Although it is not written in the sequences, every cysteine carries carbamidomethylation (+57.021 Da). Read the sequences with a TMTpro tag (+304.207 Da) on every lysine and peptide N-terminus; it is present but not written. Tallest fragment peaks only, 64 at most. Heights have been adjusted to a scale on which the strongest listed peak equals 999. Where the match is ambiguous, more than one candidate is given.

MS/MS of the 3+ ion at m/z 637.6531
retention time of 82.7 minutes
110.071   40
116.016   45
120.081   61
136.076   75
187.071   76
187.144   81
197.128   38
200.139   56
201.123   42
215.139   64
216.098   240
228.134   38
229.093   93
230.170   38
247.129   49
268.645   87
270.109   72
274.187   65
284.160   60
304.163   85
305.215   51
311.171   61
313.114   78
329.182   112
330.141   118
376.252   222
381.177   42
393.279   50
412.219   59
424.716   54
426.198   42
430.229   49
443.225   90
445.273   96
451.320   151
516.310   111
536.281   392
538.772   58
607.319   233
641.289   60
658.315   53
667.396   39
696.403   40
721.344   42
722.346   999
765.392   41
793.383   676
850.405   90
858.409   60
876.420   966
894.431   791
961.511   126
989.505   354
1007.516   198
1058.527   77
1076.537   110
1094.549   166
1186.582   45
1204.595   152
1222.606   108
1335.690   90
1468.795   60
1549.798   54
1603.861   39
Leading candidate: ACADATLSQITNNID (firm, 99%)
PTMs: only the fixed ones
Elemental formula: C72[13C]7H132N20[15N]2O30S
Monoisotopic mass: 1909.9376 Da
Share of listed intensity explained: 76%
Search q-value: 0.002
Peptide ends: one end was not made by the enzyme
Residues the ladder does not order: T11-N13, I14-D15
What each peak is: 187.071 [int(AD)], 187.144 [int(TL-CO)], 197.128 [int(TL-H2O)], 200.139 [int(NI-CO)], 201.123 [int(LS)], 215.139 [int(TL)], 216.098 [int(SQ)], 228.134 [int(NI)], 229.093 [int(NN)], 247.129 [y2], 305.215 [intact tag], 311.171 [int(LSQ-H2O)], 329.182 [int(LSQ)], 330.141 [int(TNN)], 376.252 [b1], 430.229 [int(TLSQ)], 443.225 [int(ITNN)], 536.281 [b2], 607.319 [b3], 722.346 [b4], 765.392 [a5], 793.383 [b5], 876.420 [b6-H2O], 894.431 [b6], 989.505 [b7-H2O], 1007.516 [b7], 1076.537 [b8-H2O], 1094.549 [b8], 1204.595 [b9-H2O], 1222.606 [b9], 1335.690 [b10]

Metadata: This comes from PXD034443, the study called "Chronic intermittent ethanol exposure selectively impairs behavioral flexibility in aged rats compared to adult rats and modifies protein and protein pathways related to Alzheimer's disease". Sampled organism(s): Rattus norvegicus. The sample: material: hippocampus; time: young adult (8 weeks old at start); tmt mix: ethanol gavage and water gavage rats; fraction: 16. The digest was prepared with trypsin. Spectra were acquired on Q Exactive HF.